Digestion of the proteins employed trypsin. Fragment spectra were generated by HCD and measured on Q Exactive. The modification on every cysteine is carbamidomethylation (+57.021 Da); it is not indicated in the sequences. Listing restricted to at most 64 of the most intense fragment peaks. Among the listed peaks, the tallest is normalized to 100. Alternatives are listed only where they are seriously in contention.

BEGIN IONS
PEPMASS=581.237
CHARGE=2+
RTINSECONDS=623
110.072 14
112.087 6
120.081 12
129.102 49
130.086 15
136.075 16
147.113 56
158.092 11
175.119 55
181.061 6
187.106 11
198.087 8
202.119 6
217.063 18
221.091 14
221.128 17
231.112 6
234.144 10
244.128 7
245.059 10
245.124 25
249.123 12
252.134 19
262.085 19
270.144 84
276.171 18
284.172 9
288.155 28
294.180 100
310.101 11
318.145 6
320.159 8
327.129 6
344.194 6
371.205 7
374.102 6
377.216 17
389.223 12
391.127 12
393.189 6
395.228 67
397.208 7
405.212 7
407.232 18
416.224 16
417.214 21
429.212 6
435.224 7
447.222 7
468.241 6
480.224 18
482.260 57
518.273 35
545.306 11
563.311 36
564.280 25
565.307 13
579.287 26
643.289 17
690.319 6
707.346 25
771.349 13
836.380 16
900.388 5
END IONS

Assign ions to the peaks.
- y1, 175.119
- y3, 393.189
- y4, 480.224
- y5, 643.289
- y6, 771.349
- y7, 900.388
- b2, 262.085
- b3, 391.127
- y1-NH3, 158.092
- y4-CH4SO, 416.224
- y5-CH4SO, 579.287
- y6-CH4SO, 707.346
- b2-CH4SO, 198.087
- b2-NH3, 245.059
- b3-CH4SO, 327.129
- b3-NH3, 374.102
- imm R-NH3, 112.087
- imm Y, 136.075

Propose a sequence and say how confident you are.
M[Oxidation]NEQYSAM[Oxidation]R (secure)

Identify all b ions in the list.
b2 and b3.

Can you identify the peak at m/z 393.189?
m/z: 393.189 | Ion: y3 | Description: the last 3 residues (AMR), charge 1+

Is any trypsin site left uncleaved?
The peptide contains none.

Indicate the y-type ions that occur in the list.
y1, y3, y4, y5, y6 and y7.